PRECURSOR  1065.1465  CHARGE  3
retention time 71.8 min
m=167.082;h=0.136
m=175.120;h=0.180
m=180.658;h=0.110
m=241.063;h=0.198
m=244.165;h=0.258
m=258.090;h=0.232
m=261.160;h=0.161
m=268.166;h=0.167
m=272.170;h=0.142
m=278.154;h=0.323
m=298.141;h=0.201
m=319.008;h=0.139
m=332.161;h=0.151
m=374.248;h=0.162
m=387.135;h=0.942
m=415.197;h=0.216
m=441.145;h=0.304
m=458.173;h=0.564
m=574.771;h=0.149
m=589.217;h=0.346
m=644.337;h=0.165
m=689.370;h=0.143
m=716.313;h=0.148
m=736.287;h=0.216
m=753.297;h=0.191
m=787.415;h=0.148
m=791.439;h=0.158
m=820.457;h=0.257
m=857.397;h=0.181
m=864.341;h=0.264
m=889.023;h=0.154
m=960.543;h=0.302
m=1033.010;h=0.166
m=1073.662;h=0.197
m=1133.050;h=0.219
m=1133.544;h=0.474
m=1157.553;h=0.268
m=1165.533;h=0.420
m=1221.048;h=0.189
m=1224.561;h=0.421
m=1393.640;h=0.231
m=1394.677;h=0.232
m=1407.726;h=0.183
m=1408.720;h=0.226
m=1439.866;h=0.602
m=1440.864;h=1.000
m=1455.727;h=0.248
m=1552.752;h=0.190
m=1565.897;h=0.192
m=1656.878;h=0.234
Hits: {"C[Carbamidomethyl]PEAMFQPSFLGM[Oxidation]ESAGIHETTYN[Deamidated]SIMK": "likely"}
Peak annotations: 258.090 = b2 | 278.154 = y2 | 298.141 = internal PEA | 332.161 = internal PSF | 387.135 = b3 | 458.173 = b4 | 589.217 = b5 | 736.287 = b6 | 857.397 = y7 | 864.341 = b7 | 1133.544 = y21-CH4SO^2 | 1165.533 = y21^2 | 1221.048 = y22-NH3^2 | 1224.561 = y10 | 1394.677 = y12 | 1552.752 = y14

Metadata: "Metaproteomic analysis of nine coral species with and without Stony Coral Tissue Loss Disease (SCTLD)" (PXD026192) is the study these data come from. Metaproteomic survey of the coral holobiont in nine reef-building coral species sampled as apparently healthy colonies or colonies with Stony Coral Tissue Loss Disease (SCTLD), to find molecular traits of disease progression shared across species. The runs here cover six species. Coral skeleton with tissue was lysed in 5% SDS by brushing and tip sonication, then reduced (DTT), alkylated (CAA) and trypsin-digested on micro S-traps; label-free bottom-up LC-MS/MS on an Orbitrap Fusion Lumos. Recorded for this sample: organism: Diploria labyrinthiformis; material: coral nubbin (tissue with skeleton). Protease: trypsin. Acquisition was done on Orbitrap Fusion Lumos.